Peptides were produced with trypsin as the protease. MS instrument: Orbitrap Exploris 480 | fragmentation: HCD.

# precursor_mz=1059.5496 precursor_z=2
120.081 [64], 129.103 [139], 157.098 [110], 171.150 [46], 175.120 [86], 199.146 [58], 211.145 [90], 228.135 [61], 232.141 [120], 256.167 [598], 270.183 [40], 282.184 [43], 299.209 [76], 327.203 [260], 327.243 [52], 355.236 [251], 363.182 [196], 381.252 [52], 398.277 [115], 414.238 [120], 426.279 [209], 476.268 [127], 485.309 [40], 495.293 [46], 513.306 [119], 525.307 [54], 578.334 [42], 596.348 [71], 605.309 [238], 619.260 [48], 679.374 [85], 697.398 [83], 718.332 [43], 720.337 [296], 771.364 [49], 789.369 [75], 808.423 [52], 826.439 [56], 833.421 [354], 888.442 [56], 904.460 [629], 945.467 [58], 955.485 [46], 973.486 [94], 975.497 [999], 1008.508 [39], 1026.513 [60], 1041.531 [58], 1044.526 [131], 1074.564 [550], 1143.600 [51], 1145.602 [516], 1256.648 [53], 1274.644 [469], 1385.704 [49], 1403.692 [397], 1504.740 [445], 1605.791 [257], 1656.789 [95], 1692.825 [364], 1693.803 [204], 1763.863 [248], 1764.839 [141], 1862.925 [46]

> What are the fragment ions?
175.120 [y1]; 232.141 [y2]; 363.182 [y3]; 476.268 [y4]; 605.309 [y5]; 720.337 [y6]; 833.421 [y7]; 904.460 [y8]; 975.497 [y9]; 1074.564 [y10]; 1145.602 [y11]; 1274.644 [y12]; 1403.692 [y13]; 1504.740 [y14]; 1605.791 [y15]; 1692.825 [y16]; 1763.863 [y17]; 1862.925 [y18]; 157.098 [b2]; 256.167 [b3]; 355.236 [b4]; 513.306 [b6]; 973.486 [b10]; 1044.526 [b11]; 1143.600 [b12]; 1256.648 [y12-H2O]; 495.293 [b6-H2O]; 596.348 [b7-H2O]; 697.398 [b8-H2O]; 826.439 [b9-H2O]; 955.485 [b10-H2O]; 1026.513 [b11-H2O]; 129.103 [a2]; 327.243 [a4]; 485.309 [a6]; 171.150 [int(VV-CO)]; 199.146 [int(VV)]; 270.183 [int(VVA)]

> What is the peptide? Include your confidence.
GVVVASTTEEAVAALDEIMGR (secure, 99%)

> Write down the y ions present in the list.
y1, y2, y3, y4, y5, y6, y7, y8, y9, y10, y11, y12, y13, y14, y15, y16, y17 and y18.